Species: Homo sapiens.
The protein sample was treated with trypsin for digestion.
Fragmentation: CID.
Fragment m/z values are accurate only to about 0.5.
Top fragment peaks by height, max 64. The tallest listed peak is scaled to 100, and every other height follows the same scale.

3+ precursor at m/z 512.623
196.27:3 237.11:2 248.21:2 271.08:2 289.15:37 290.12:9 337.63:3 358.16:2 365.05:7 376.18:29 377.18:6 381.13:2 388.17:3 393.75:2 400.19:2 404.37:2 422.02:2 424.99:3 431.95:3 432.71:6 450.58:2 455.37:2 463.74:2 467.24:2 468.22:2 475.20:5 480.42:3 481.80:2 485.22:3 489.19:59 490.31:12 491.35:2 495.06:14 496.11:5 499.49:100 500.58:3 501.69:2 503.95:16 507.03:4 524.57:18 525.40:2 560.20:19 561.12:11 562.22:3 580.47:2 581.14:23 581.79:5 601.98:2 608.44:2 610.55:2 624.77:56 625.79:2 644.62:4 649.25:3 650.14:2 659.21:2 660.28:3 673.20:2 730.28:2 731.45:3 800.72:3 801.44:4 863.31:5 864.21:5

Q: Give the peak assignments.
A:
  289.15 y3+
  376.18 y4+
  489.19 y5+
  560.20 y6+
  730.28 y8+
  659.21 b5+
  863.31 b7+
  524.57 b9++
  581.14 b10++
  624.77 b11++
  271.08 y3-H2O+
  377.18 y4+ isotope
  490.31 y5+ isotope

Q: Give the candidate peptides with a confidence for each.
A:
- [TMT6plex]-APGFGFGIAISGGR 0.99

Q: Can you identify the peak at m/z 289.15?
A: Identity of m/z 289.15: y3+ - the last 3 residues (GGR), charge 1+.

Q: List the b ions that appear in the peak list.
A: b5, b7, b9, b10 and b11.